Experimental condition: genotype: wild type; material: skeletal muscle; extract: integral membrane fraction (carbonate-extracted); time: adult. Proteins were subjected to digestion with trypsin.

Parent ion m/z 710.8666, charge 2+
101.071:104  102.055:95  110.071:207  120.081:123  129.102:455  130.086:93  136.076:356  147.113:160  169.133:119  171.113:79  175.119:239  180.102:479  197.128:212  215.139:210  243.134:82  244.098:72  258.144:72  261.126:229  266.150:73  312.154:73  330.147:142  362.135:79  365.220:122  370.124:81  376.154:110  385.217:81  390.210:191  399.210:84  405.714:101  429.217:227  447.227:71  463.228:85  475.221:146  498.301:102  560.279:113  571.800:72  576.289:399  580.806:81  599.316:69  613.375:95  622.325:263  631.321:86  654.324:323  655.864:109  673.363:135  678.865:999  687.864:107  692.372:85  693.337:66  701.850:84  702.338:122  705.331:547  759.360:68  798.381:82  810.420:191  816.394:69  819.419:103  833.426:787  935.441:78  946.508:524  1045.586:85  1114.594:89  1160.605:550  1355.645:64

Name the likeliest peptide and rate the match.
IM(+15.99)S(+27.99)VIKEWGTGR [90%]

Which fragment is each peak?
* 678.87 = precursor-CH4SO^2
* 833.43 = y7
* 1160.61 = y10
* 705.33 = y6
* 946.51 = y8
* 576.29 = y5
* 654.32 = y11^2
* 622.33 = y11-CH4SO^2
* 175.12 = y1
* 261.13 = b2
* 197.13 = b2-CH4SO
* 390.21 = y4
* 475.22 = b4
* 376.15 = b3
* 102.06 = E immonium
* 1045.59 = y9
* 580.81 = y10^2
* 362.14 = M(+15.99)S(+27.99)V internal
* 312.15 = b3-CH4SO
* 571.80 = y10-H2O^2
* 447.23 = a4
* 816.39 = y7-NH3

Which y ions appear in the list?
y1, y4, y5, y6, y7, y8, y9, y10 and y11.

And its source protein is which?
Sarcoplasmic/endoplasmic reticulum calcium ATPase 1 (Atp2a1, Q8R429), residues 545 to 556.

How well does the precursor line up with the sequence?
Calc. m/z 710.8663, error +0.4 ppm.